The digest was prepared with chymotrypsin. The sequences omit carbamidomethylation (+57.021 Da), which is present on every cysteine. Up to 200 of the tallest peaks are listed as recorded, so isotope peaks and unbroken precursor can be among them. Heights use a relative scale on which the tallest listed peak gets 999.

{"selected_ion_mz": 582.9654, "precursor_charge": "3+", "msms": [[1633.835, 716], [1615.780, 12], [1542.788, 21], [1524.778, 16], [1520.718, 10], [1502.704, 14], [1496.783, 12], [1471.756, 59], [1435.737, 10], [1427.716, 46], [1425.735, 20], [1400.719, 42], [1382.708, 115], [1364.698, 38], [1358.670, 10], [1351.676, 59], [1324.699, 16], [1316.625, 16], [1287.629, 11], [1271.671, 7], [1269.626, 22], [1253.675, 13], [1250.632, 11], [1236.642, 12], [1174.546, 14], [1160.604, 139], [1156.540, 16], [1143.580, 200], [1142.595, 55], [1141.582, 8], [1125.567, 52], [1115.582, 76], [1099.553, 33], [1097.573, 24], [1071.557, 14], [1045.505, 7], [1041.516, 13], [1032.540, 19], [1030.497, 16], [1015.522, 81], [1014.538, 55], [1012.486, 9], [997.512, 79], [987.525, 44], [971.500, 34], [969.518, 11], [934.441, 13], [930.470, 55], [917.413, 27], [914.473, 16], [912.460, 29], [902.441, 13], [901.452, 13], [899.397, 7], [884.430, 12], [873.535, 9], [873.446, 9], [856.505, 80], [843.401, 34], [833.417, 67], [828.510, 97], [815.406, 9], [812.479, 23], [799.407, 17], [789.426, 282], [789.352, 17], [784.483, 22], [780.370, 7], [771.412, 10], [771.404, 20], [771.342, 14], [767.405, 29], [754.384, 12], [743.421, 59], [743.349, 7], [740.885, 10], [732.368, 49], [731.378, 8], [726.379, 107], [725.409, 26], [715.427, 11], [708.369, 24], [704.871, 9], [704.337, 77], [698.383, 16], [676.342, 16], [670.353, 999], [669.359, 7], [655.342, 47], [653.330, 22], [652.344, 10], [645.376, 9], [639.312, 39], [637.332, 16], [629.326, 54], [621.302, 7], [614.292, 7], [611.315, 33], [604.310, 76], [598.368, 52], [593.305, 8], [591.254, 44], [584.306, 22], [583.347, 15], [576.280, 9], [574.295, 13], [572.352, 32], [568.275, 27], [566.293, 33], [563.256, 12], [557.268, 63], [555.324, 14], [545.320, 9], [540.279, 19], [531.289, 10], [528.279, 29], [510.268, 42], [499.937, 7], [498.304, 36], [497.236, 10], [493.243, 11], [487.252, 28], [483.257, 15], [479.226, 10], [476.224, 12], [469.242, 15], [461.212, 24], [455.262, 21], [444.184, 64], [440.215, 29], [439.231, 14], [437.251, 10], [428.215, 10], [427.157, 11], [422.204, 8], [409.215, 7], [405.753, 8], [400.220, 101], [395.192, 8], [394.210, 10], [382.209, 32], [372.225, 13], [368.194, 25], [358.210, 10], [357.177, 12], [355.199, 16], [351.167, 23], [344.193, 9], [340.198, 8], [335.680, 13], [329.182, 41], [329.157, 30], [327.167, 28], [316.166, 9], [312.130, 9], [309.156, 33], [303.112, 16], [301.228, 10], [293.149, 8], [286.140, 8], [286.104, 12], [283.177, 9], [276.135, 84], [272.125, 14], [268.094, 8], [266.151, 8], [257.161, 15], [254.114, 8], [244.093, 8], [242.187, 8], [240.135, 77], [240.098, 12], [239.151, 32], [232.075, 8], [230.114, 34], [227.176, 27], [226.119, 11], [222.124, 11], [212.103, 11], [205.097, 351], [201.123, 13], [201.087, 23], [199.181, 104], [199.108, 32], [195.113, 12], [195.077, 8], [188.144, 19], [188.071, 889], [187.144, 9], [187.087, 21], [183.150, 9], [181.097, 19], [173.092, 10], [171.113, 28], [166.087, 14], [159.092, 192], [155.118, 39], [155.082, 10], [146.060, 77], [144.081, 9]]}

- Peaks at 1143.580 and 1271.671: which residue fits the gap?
  The gap comes to 128.091. The residue that fits is lysine (K), residue mass 128.095.

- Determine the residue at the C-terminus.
  Tryptophan, W.

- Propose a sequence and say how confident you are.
  LLDRGDFPTQKEAAW
Estimated confidence: 0.99

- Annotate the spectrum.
  159.092 (W immonium), 187.087 (y1-18), 199.181 (a2), 205.097 (y1), 227.176 (b2), 254.114 (int(EAA-18)), 272.125 (int(EAA)), 276.135 (y2), 327.167 (b6-17^2), 329.157 (int(DRG)), 329.182 (int(KEA)), 335.680 (b6^2), 340.198 (int(TQK-18)), 358.210 (int(TQK)), 400.220 (int(KEAA)), 409.215 (b7^2), 444.184 (int(DRGD)), 455.262 (int(PTQK)), 476.224 (int(RGDF)), 487.252 (int(TQKE)), 498.304 (b4), 555.324 (b5), 584.306 (int(PTQKE)), 604.310 (y5), 652.344 (b6-18), 653.330 (b6-17), 655.342 (int(PTQKEA)), 670.353 (b6), 732.368 (y6), 799.407 (b7-18), 815.406 (y7-18), 833.417 (y7), 912.460 (y8-18), 914.473 (b8), 930.470 (y8), 987.525 (a9), 997.512 (b9-18), 1015.522 (b9), 1115.582 (a10), 1125.567 (b10-18), 1143.580 (b10), 1174.546 (y10-18), 1253.675 (b11-18), 1271.671 (b11), 1382.708 (b12-18), 1400.719 (b12), 1471.756 (b13), 1502.704 (y13-18), 1520.718 (y13), 1524.778 (b14-18), 1542.788 (b14), 1615.780 (y14-18)